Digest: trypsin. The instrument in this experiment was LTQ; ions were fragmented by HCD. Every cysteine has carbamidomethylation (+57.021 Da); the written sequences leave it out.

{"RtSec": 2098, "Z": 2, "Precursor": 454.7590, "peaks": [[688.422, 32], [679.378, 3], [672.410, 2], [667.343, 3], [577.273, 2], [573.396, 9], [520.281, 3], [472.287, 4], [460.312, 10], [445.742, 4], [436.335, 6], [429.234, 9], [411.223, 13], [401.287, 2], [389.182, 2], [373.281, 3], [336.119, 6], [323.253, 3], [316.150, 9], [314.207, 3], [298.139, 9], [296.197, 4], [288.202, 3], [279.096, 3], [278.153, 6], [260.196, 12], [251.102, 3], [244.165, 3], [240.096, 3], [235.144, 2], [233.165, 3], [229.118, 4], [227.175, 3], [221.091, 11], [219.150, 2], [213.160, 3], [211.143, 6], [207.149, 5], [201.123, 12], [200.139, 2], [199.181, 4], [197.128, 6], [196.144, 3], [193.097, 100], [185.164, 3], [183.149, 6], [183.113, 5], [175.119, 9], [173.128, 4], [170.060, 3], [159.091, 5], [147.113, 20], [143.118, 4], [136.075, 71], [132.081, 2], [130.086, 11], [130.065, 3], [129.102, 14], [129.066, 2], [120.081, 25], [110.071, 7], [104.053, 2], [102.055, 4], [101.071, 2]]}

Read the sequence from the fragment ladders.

Taking the precursor at m/z 454.7590 with its charge of 2+, we get a neutral mass of 907.503 Da.

y ions, from the C-terminus, starting at water plus a proton (19.018):
y1 147.113: +128.095 = K
y2 260.196: +113.083 = L/I
y3 373.281: +113.085 = L/I
y4 460.312: +87.031 = S
y5 573.396: +113.084 = L/I
y6 688.422: +115.026 = D
Interval from the last y ion to the full peptide (MH+): 220.09 = tentatively G + Y, order unknown

b fragments, read from the N-terminus, starting with one proton (1.007):
b2 221.091: +220.084 = tentatively G + Y, order unknown
b3 336.119: +115.028 = D

Together the steps give [220.084]DLSLLK, with each open stretch written as its mass. Any L could be I.

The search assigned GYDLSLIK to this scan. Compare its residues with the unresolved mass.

220.084 Da is GY, whose residues add up to 220.085.
The whole peptide comes to 907.501 Da, against 907.503 measured.

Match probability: 99%
Assigned peaks: 193.097 a2, 136.075 imm(Y), 688.422 y6, 147.113 y1, 129.102 y1-18, 260.196 y2, 201.123 internal-LS, 221.091 b2, 130.086 y1-17, 460.312 y4, 573.396 y5, 298.139 internal-DLS-18, 316.150 internal-DLS, 429.234 internal-DLSL, 336.119 b3, 183.113 internal-LS-18, 199.181 internal-LI-28, 173.128 internal-LS-28, 229.118 internal-DL, 296.197 internal-LSL-18, 279.096 internal-YD, 227.175 internal-LI, 373.281 y3, 251.102 internal-YD-28, 314.207 internal-LSL